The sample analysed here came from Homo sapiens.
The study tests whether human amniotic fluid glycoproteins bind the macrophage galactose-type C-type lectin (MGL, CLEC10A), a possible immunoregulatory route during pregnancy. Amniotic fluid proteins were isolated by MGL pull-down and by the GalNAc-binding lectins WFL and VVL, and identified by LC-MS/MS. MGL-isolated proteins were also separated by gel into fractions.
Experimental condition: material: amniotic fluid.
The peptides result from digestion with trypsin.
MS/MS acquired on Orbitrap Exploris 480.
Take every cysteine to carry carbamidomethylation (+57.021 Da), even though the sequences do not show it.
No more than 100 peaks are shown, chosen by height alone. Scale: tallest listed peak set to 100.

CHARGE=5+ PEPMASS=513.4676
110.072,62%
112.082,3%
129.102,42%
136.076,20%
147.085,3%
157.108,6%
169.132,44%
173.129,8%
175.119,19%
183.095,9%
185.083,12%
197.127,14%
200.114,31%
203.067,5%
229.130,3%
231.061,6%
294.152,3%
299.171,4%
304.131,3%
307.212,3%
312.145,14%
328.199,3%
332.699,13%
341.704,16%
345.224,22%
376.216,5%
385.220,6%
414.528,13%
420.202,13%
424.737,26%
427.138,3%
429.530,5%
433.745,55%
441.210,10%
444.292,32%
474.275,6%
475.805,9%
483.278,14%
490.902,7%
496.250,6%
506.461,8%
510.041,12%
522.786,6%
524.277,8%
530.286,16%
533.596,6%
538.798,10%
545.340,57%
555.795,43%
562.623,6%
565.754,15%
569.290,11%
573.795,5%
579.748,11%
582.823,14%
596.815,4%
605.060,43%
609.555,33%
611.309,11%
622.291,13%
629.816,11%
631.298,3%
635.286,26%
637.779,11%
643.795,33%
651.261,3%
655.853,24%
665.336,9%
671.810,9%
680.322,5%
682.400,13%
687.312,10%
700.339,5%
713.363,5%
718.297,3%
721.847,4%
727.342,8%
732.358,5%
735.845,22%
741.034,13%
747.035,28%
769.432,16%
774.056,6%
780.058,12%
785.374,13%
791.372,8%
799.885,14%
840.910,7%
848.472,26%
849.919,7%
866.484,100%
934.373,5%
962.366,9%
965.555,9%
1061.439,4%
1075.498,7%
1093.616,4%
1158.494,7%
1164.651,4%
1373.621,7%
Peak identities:
m/z 175.119: y_1
m/z 345.224: y_3
m/z 444.292: y_4
m/z 545.340: y_5
m/z 682.400: y_6
m/z 341.704: y_6^2
m/z 769.432: y_7
m/z 385.220: y_7^2
m/z 866.484: y_8
m/z 433.745: y_8^2
m/z 965.555: y_9
m/z 483.278: y_9^2
m/z 1093.616: y_10
m/z 1164.651: y_11
m/z 582.823: y_11^2
m/z 747.035: y_19^3
m/z 780.058: y_20^3
m/z 569.290: b_5
m/z 732.358: b_6
m/z 643.795: b_10^2
m/z 429.530: b_10^3
m/z 700.339: b_11^2
m/z 490.902: b_12^3
m/z 799.885: b_13^2
m/z 533.596: b_13^3
m/z 157.108: y_1-18
m/z 229.130: y_2-17
m/z 328.199: y_3-17
m/z 332.699: y_6-18^2
m/z 376.216: y_7-18^2
m/z 848.472: y_8-18
m/z 424.737: y_8-18^2
m/z 474.275: y_9-18^2
m/z 538.798: y_10-17^2
m/z 307.212: b_3-18
m/z 635.286: b_10-17^2
m/z 727.342: b_12-17^2
m/z 791.372: b_13-17^2
m/z 840.910: b_14-17^2
m/z 169.132: internal-PV-28
m/z 197.127: internal-PV
m/z 299.171: internal-AQV
m/z 427.138: internal-D[Methyl]CH
m/z 110.072: imm H
m/z 136.076: imm Y
Top candidate: KPVDEYKD[Methyl]CHLAQVPSHTVVAR [70%]; else KPVDEYK[Methyl]DCHLAQVPSHTVVAR [15%]
From protein: Serotransferrin (TF, P02787) | Measured neutral mass: 2562.302 Da